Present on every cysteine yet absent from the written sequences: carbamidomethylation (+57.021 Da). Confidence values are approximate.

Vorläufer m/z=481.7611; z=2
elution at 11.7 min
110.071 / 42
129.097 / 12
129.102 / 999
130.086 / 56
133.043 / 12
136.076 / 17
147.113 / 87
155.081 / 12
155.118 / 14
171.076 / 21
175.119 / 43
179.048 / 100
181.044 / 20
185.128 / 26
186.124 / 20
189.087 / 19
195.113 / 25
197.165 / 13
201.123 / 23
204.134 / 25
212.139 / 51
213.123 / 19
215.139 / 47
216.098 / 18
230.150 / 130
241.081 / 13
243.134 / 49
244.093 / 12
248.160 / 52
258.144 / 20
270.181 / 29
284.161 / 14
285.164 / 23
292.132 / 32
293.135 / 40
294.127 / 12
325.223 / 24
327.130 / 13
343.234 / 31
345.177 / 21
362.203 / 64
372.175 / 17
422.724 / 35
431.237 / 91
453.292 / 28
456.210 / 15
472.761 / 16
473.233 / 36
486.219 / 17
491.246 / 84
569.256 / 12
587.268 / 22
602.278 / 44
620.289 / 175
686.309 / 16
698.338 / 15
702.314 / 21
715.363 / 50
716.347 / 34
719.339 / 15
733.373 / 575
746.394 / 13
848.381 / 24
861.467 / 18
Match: TKLEENTK
Chance of being right: 99%
Formula: C40H71N11O16 | Mass error: -0.4 ppm | Backbone bonds with an ion: 7 of 7 | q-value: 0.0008 | From protein: Heat shock 70kD protein binding protein (ST13, A7E3S8) | Protein's organism: Bos taurus | Neutral mass: 961.508 Da | Order not shown by the fragments: none
Peak labels: 129.102 is y(1)-H2O; 130.086 is y(1)-NH3; 147.113 is y(1); 212.139 is b(2)-H2O; 213.123 is b(2)-NH3; 215.139 is internal-LE-CO; 216.098 is internal-NT; 230.150 is b(2); 243.134 is internal-LE; 244.093 is internal-EN; 248.160 is y(2); 325.223 is b(3)-H2O; 343.234 is b(3); 345.177 is y(3)-NH3; 362.203 is y(3); 372.175 is internal-LEE; 422.724 is y(7)-NH3++; 431.237 is y(7)++; 472.761 is prec-H2O++; 473.233 is y(4)-H2O; 486.219 is internal-LEEN; 491.246 is y(4); 602.278 is y(5)-H2O; 620.289 is y(5); 698.338 is b(6)-NH3; 715.363 is b(6); 716.347 is y(6)-NH3; 733.373 is y(6); 861.467 is y(7)

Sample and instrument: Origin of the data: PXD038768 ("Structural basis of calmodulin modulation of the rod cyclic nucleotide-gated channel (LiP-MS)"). The specimen is from Bos taurus. The protease used was trypsin. These are HCD spectra acquired on Orbitrap Exploris 480.